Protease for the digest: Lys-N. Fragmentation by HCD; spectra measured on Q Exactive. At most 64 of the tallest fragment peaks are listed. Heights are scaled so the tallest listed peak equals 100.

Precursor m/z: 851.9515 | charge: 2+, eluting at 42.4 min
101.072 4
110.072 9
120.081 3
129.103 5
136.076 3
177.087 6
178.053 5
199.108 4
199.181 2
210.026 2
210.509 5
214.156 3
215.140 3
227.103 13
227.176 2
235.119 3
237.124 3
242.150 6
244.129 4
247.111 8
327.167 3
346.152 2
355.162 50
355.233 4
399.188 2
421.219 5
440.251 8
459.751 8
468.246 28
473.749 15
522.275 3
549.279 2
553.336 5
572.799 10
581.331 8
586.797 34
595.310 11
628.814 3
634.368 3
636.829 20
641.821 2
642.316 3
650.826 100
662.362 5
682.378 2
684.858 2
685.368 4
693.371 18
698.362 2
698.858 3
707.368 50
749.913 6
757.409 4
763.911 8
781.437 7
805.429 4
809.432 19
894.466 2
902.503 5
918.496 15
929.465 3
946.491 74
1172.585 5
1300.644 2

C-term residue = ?
G (glycine).

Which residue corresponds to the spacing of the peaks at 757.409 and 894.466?
The peaks are 137.057 apart, matching histidine (H) with residue mass 137.059.

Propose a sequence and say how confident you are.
{"TYRQLFHPEQLITG": "99%"}

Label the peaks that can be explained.
y2 +TG = 177.087, y7 = 757.409, y8 +H = 894.466, b3 +TYR = 421.219, b4 +Q = 549.279, b5 +L = 662.362, b6 +F = 809.432, b7 +H = 946.491, b7^2 = 473.749, b8^2 +P = 522.275, b9 +E = 1172.585, b9^2 = 586.797, b10 +Q = 1300.644, b10^2 = 650.826, b11^2 +L = 707.368, b12^2 +I = 763.911, b7-NH3 = 929.465, b10-H2O^2 = 641.821, b10-NH3^2 = 642.316, b11-H2O^2 = 698.362, b11-NH3^2 = 698.858, b13-H2O^2 = 805.429, a2 = 237.124, a5 = 634.368, a6 = 781.437, a7 = 918.496, internal-PE-CO = 199.108, internal-LI-CO = 199.181, internal-QL-CO = 214.156, internal-IT = 215.140, internal-PE = 227.103, internal-LI = 227.176, internal-HP = 235.119, internal-QL = 242.150, internal-PEQ = 355.162, internal-QLI = 355.233, internal-PEQL = 468.246, internal-PEQLI = 581.331, internal-PEQLIT = 682.378, immonium Q = 101.072, immonium H = 110.072, immonium F = 120.081, immonium Y = 136.076

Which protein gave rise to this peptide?
Tubulin alpha chain (BOX15_Mlig025455g2, A0A267E5N9), residues 81 to 94; number of other genes with the same peptide: 10.

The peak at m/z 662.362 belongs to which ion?
The ion b5 gives the peak at m/z 662.362; it corresponds to the first 5 residues (TYRQL), charge 1+.

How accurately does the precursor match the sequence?
The calculated m/z comes out at 851.9492, for an error of +2.7 ppm.